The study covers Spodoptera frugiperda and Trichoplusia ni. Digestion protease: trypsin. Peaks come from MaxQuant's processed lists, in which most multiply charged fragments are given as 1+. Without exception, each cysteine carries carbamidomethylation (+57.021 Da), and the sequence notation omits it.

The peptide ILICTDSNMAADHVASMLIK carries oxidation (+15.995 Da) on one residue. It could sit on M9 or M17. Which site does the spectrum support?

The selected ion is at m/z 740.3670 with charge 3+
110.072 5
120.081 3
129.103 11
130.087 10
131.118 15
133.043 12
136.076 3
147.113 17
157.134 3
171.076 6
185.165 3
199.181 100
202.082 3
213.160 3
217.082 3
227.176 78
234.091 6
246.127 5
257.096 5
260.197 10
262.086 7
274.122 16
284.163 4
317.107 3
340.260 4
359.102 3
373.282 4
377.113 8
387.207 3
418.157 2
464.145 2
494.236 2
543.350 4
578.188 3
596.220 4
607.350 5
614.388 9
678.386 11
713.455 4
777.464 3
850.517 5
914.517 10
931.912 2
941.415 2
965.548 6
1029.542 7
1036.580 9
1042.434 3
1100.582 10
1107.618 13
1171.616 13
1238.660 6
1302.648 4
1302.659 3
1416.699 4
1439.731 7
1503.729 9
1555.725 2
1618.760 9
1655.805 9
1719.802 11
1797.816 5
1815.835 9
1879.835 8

Putting the modification on M17 matches y6 at 678.386, y10 at 1100.582 and y11 at 1171.616; putting it on M9 does not. It sits on M17: ILICTDSNMAADHVASM[Oxidation]LIK.

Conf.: very high, 99%
Labelled peaks: y1 (147.113) | y2 (260.197) | y3 (373.282) | y5 (607.350) | y6 (678.386) | y8 (914.517) | y9 (1029.542) | y10 (1100.582) | y11 (1171.616) | y12 (1302.659) | y13 (1416.699) | y14 (1503.729) | y15 (1618.760) | y16 (1719.802) | y17 (1879.835) | b2 (227.176) | b3 (340.260) | y1-H2O (129.103) | y1-NH3 (130.087) | y5-CH4SO (543.350) | y6-CH4SO (614.388) | y7-CH4SO (713.455) | y8-CH4SO (850.517) | y9-CH4SO (965.548) | y10-CH4SO (1036.580) | y11-CH4SO (1107.618) | y12-CH4SO (1238.660) | y14-CH4SO (1439.731) | y16-CH4SO (1655.805) | y17-CH4SO (1815.835) | y17-NH3++ (931.912) | a2 (199.181) | int. SN (202.082) | int. TD (217.082) | int. CT-CO (234.091) | int. IC-CO (246.127) | int. CT (262.086) | int. IC (274.122) | int. CTD-H2O (359.102) | int. CTD (377.113) | int. LIC (387.207) | int. TDSN (418.157) | int. CTDS (464.145) | imm(H) (110.072) | imm(C(cam)) (133.043)